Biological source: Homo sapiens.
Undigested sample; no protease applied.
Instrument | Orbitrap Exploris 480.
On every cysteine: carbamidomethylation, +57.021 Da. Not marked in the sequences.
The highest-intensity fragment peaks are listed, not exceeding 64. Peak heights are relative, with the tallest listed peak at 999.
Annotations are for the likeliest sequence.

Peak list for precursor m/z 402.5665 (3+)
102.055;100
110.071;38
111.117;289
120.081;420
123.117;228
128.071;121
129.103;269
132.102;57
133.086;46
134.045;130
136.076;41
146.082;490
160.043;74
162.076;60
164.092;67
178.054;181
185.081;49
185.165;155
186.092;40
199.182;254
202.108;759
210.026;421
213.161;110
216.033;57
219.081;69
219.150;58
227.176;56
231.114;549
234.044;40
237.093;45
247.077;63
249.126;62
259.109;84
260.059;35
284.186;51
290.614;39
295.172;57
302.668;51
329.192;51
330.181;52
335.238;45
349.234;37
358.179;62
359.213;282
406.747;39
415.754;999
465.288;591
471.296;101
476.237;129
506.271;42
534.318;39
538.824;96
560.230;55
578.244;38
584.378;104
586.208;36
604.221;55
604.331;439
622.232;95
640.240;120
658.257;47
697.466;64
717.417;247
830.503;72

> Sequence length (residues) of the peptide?
It has 10 residues.

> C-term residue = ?
The residue is aspartate (D).

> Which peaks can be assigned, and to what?
134.045 [y1 +D], 476.237 [y4 +KDV], 604.331 [y5 +K], 302.668 [y5^2+], 717.417 [y6 +I], 359.213 [y6^2+], 830.503 [y7 +L], 415.754 [y7^2+], 465.288 [y8^2+ +V], 538.824 [y9^2+ +F], 406.747 [y7-H2O^2+], 259.109 [b2-H2O], 358.179 [b3-H2O], 102.055 [a1], 249.126 [a2], 471.296 [int(KKDV)], 120.081 [imm. F]

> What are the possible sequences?
EFVLIKKDVD
Estimated confidence: 99%
Other possibilities: none found

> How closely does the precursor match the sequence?
The error is +6.1 ppm relative to the theoretical m/z of 402.5641.